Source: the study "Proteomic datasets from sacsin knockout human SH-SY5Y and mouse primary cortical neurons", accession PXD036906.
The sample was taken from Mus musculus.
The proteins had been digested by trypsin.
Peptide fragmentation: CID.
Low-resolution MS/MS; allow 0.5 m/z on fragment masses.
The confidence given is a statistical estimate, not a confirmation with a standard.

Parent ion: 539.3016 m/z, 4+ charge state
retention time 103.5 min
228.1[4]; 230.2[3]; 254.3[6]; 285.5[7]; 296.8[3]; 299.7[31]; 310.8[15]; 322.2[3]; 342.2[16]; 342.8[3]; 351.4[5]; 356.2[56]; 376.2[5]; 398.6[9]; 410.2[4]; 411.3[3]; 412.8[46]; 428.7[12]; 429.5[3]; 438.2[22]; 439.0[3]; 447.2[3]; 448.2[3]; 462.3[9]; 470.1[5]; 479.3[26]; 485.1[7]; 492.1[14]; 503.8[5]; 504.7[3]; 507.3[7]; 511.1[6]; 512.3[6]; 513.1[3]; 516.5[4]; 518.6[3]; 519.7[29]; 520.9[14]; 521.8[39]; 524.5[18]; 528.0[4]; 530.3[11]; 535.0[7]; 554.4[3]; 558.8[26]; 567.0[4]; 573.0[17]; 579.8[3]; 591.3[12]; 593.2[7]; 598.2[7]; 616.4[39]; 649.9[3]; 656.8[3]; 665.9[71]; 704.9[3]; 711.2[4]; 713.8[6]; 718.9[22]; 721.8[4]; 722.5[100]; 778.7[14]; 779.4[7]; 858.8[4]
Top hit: (tmt)-AHC(cam)LLVDFLHQVGLFR
Confidence: 99%
Modified residues: a TMT 6/10/11-plex tag on the N-terminus and carbamidomethylation on C3
Share of listed intensity explained: 70%
Bond coverage: 11 of 15
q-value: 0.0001
Source protein: Nuclear pore complex protein Nup133 (Nup133, Q8R0G9)
Protein's organism: Mus musculus
Precursor neutral mass: 2153.177 Da
Labelled peaks: 299.7 -> b3++, 322.2 -> y2, 356.2 -> b4++, 410.2 -> a2, 412.8 -> b5++, 428.7 -> y7++, 438.2 -> b2, 439.0 -> b2 13C, 462.3 -> b6++, 479.3 -> b10+++, 492.1 -> y4, 519.7 -> b7++ or y13+++, 521.8 -> b11+++, 558.8 -> y9++, 573.0 -> y14+++, 591.3 -> y5, 598.2 -> b3, 616.4 -> y10++, 649.9 -> b9++, 665.9 -> y11++, 711.2 -> b4, 722.5 -> y12++, 778.7 -> y13++